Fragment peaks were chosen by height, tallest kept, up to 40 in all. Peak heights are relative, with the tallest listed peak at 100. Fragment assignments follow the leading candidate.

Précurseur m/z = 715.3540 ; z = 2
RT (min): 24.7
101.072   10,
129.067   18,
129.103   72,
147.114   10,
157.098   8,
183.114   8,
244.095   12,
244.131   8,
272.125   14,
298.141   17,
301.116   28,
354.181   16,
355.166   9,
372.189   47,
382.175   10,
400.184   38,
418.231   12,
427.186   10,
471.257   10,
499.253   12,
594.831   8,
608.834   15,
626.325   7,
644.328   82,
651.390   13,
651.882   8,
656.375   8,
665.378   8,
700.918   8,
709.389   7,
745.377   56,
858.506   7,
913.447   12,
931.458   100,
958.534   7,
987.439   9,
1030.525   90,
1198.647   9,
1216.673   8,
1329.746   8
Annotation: 147.114 is y1 +K, 418.231 is y4 +AEA, 644.328 is y6 +PE, 745.377 is y7 +T, 931.458 is y8 +W, 1030.525 is y9 +V, 129.067 is b2 +GA, 244.095 is b3 +D, 301.116 is b4 +G, 400.184 is b5 +V, 499.253 is b6 +V, 129.103 is y1-H2O, 913.447 is y8-H2O, 382.175 is b5-H2O, 101.072 is a2, 372.189 is a5, 471.257 is a6, 157.098 is internal GV, 272.125 is internal DGV, 298.141 is internal PEA, 427.186 is internal PEAE
Putative peptide: GADGVVWTPEAEAK
Estimated confidence: 0.99
Calculated monoisotopic mass: 1428.6885 Da
Precursor error: +3.5 ppm
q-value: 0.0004
From protein: Formate--tetrahydrofolate ligase (fhs, A0A1M6DXT7)
Residues: 485-498
Precursor neutral mass: 1428.693 Da
Specificity: one end was not made by the enzyme
Residues whose order the peaks leave open: G1-A2, P9-E10, A11-A13

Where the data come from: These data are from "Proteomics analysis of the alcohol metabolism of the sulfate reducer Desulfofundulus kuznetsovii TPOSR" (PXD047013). The origin of the sample is Desulfofundulus sp. TPOSR. The sample: strain: TPOSR (DSM 110707); genome: GCF_011393055.1; material: cells; time: mid-exponential phase. Digestion protease: trypsin. MS2 spectra: HCD, acquired on Orbitrap Exploris 480.